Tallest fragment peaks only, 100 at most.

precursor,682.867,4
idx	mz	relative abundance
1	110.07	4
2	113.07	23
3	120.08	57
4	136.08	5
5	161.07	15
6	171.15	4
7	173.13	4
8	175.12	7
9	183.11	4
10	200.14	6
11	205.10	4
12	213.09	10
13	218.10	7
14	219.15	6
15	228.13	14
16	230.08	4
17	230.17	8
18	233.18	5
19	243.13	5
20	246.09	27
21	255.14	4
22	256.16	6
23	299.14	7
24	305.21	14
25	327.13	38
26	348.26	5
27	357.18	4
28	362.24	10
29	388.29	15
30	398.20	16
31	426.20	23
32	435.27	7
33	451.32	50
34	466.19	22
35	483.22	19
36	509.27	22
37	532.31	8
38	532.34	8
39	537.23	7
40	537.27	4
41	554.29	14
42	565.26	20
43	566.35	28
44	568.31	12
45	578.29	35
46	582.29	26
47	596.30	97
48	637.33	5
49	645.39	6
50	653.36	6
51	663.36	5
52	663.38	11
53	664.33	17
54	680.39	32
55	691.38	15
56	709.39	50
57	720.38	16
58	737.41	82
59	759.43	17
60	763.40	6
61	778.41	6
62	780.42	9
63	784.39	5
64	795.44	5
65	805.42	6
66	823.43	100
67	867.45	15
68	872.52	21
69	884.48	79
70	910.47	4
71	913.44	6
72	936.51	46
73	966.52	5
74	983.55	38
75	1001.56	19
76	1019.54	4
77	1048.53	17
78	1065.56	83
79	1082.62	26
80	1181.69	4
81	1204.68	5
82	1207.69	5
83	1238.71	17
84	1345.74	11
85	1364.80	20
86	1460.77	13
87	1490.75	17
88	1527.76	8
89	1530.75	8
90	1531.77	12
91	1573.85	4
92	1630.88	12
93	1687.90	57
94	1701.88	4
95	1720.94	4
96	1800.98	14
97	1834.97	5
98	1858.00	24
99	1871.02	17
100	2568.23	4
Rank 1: [+304.2071]-GM[+15.9949]SLNLEPDNVGVVVFGNDK[+304.2071]
Est. probability: 99%
Modified residues: a TMTpro tag on the N-terminus, oxidation on M2 and a TMTpro tag on K20
Molecular formula: C107[13C]14H196N26[15N]4O38S
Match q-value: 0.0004
Fragment matches:
| m/z | ion |
|---|---|
| 451.32 | y1 |
| 566.35 | y2 |
| 680.39 | y3 |
| 737.41 | y4 |
| 884.48 | y5 |
| 983.55 | y6 |
| 1082.62 | y7 |
| 1181.69 | y8 |
| 1238.71 | y9 |
| 362.24 | b1 |
| 509.27 | b2 |
| 596.30 | b3 |
| 709.39 | b4 |
| 823.43 | b5 |
| 936.51 | b6 |
| 1065.56 | b7 |
| 1490.75 | b11 |
| 663.36 | y3-NH3 |
| 720.38 | y4-NH3 |
| 867.45 | y5-NH3 |
| 966.52 | y6-NH3 |
| 532.31 | b3-CH4SO |
| 578.29 | b3-H2O |
| 645.39 | b4-CH4SO |
| 691.38 | b4-H2O |
| 759.43 | b5-CH4SO |
| 805.42 | b5-H2O |
| 872.52 | b6-CH4SO |
| 1001.56 | b7-CH4SO |
| 1048.53 | b7-NH3 |
| 1530.75 | b12-NH3 |
| 568.31 | a3 |
| 795.44 | a5 |
| 200.14 | int(LN-CO) |
| 205.10 | int(FG) |
| 213.09 | int(PD) |
| 228.13 | int(LN) |
| 230.08 | int(DN) |
| 243.13 | int(LE) |
| 256.16 | int(VGV) |
| 327.13 | int(PDN) |
| 357.18 | int(NLE) |
| 426.20 | int(PDNV) |
| 483.22 | int(PDNVG) |
| 582.29 | int(PDNVGV) |
| 120.08 | imm. F |
| 305.21 | cleaved tag |

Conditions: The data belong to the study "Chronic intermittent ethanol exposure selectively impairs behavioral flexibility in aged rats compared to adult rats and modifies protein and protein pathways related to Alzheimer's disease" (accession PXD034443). The sample under study is from Rattus norvegicus. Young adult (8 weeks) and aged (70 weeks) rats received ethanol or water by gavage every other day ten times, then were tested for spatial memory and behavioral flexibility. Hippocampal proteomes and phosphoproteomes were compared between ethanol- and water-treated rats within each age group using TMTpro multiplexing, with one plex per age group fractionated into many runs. Experimental condition: material: hippocampus; time: aged (70 weeks old at start); tmt mix: ethanol gavage and water gavage rats; fraction: 2. Proteolysis was carried out with trypsin. The experiment used Q Exactive HF as its mass spectrometer.